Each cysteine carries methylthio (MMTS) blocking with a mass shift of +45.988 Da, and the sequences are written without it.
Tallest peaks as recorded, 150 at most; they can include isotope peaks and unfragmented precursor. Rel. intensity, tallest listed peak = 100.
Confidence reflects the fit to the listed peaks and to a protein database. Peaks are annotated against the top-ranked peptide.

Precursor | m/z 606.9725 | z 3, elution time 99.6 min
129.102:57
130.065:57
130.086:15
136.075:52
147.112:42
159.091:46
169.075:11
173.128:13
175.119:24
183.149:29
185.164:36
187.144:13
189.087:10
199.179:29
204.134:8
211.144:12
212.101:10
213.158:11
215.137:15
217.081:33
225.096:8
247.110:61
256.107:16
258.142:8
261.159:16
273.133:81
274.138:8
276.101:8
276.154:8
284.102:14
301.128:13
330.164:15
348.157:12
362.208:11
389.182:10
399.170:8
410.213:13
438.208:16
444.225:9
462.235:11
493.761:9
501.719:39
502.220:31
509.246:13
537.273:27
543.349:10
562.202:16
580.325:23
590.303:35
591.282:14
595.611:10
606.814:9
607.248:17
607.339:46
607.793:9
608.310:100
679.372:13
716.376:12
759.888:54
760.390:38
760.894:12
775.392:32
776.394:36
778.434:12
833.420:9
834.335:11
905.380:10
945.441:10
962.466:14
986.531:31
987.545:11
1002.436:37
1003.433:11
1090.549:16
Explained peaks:
147.112: y1+ +K
276.154: y2+ +E
462.235: y3+ +W
833.420: y6+ +NEK
962.466: y7+ +E
1090.549: y8+ +K
716.376: y11++ +ELV
759.888: y12++ +S
301.128: b2+ +NW
129.102: y1-H2O+
130.086: y1-NH3+
258.142: y2-H2O+
130.065: y2-NH3++
444.225: y3-H2O+
945.441: y7-NH3+
537.273: y8-NH3++
284.102: b2-NH3+
273.133: a2+
330.164: int SEL
159.091: immonium W
274.138: a2+ 13C
760.390: y12++ 13C
760.894: y12++ 13C2
Possible identities:
  NWSELVKENEKWEK, probability 99%
PTMs: none; Chemical formula: C82H123N21O26; Mass error: +0.5 ppm; Intensity explained: 35%; Cleavages seen: 8 of 13; Protein match: Multisite-specific tRNA:(cytosine-C(5))-methyltransferase (NCL1, P38205); Species: Saccharomyces cerevisiae; Precursor neutral mass: 1817.896 Da; Residues the ladder does not order: N1-W2, E4-V6, N9-K11

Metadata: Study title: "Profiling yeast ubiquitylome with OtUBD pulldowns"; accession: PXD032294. The material is from Saccharomyces cerevisiae. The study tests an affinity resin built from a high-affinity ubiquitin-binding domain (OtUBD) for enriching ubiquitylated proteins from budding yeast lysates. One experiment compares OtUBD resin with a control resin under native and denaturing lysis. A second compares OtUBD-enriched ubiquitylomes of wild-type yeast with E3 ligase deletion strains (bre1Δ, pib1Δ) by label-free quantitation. Recorded for this sample: material: whole cell lysate, affinity pulldown eluate; medium: YPD; time: mid-exponential phase. The proteins were cleaved with trypsin. Recorded on Q Exactive.